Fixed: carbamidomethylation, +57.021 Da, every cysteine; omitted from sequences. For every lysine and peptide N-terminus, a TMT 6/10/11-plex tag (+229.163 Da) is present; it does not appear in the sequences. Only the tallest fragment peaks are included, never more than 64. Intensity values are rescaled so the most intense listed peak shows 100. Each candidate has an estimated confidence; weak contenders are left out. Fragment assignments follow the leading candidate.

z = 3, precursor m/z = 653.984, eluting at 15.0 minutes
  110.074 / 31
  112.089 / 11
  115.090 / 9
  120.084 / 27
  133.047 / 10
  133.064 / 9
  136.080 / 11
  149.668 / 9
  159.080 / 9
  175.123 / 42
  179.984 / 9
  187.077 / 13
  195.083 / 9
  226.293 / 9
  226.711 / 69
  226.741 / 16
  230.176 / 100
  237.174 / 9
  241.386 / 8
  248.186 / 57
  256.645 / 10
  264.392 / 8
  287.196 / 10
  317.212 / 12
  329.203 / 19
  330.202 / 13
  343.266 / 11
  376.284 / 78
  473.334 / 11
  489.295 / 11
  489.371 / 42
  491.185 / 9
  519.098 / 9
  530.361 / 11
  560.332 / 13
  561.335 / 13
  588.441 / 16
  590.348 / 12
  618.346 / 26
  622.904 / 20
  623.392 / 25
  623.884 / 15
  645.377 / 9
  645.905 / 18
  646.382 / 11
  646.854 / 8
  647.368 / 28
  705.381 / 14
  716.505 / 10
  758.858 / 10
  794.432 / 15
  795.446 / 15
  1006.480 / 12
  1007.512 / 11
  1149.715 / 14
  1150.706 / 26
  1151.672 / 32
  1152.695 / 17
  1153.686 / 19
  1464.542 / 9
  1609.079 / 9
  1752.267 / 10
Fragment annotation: 175.123 [y1 +R]; 560.332 [y5]; 647.368 [y6 +S]; 794.432 [y7 +F]; 317.212 [b1 +S]; 489.295 [b3 +AT]; 618.346 [b4 +E]; 705.381 [b5 +S]; 1006.480 [b8 +GED]; 590.348 [a4]; 112.089 [imm R-NH3]; 120.084 [imm F]; 133.047 [imm C(cam)]; 230.176 [cleaved tag]; 795.446 [y7 13C]
Peptide call: SATESGEDCFSGLTNR - highly likely, 90%
Molecular formula: C76[13C]4H127N22[15N]O32S
Bond coverage: 9 of 15
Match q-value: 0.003
Observed mass: 1958.930 Da

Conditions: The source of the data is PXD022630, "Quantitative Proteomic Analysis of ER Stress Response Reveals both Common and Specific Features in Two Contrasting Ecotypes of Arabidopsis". Sample organism: Arabidopsis thaliana. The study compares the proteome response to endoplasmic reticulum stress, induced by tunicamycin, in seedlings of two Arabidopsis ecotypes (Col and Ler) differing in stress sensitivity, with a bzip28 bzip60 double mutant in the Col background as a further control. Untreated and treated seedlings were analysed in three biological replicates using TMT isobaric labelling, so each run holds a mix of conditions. Recorded for this sample: material: whole seedlings. The sample was digested using trypsin. How were the spectra acquired? On Q Exactive, using HCD.